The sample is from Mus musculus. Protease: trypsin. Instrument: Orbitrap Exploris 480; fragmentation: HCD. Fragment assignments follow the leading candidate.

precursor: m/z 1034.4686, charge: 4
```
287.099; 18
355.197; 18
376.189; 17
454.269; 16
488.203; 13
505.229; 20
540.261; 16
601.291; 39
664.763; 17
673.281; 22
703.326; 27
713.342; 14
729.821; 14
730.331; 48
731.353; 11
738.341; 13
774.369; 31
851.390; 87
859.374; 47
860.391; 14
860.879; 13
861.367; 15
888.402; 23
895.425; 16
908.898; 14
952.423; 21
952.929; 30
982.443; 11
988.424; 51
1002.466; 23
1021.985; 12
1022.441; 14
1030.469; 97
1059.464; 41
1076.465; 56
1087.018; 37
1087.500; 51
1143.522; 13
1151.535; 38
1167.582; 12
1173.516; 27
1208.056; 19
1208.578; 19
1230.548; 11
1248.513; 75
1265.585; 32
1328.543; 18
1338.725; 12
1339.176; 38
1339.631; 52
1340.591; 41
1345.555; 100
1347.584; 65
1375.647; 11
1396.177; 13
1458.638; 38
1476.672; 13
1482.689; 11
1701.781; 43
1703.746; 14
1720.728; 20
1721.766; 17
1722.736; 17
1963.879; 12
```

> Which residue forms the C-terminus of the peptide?
R, arginine.

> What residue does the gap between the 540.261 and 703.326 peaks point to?
Measured gap 163.065 versus residue mass 163.063: a match to tyrosine (Y).

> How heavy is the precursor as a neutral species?
Mass (neutral) 4133.845 Da, computed as (m/z − 1.00728) × 4.

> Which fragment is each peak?
NGD internal 287.099
PEK internal 355.197
DIF internal 376.189
PEKV internal 454.269
b4 488.203
FDIE internal 505.229
y4 540.261
b5 601.291
b12-NH3^2 664.763
b12^2 673.281
y5 703.326
b13^2 729.821
b6 730.331
y13^2 738.341
y6 774.369
y15^2 851.390
b7 859.374
b15^2 860.879
y7 888.402
y16^2 908.898
y17^2 952.423
y17^2+i 952.929
b8 988.424
y19^2 1030.469
b9 1059.464
y9 1076.465
y20^2 1087.018
y21^2 1151.535
b10 1173.516
y22^2 1208.056
b11 1230.548
y11 1248.513
y23^2 1265.585
b12-NH3 1328.543
b12 1345.555
y12 1347.584
b13 1458.638
y15 1701.781
b15 1720.728

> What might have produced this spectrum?
- SRDEIEEEANGDIFDIEIGVSDPEKVGDGMNAYMAYR (confidence 0.99)

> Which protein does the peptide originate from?
Sorting nexin-2 (Snx2, Q9CWK8), residues 127 to 163.